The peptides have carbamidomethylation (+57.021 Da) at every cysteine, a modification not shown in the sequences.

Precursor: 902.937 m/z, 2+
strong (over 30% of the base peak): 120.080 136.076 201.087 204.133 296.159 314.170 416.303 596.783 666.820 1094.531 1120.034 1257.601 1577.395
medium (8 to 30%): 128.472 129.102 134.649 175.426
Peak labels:
m/z 120.080: immonium F
m/z 129.102: y1-H2O
m/z 136.076: immonium Y
m/z 201.087: b2
m/z 296.159: b3-H2O
m/z 314.170: b3
m/z 1094.531: y10
m/z 1257.601: y11
Putative IDs:
#1 EALAYYEEVFGATDVK: weak
#2 EAIAYYEEVFGATDVK: weak

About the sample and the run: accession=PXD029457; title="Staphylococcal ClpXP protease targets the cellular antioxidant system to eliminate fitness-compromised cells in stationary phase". Species of origin: Staphylococcus aureus. enzyme=trypsin. Instrument | Orbitrap Fusion Lumos.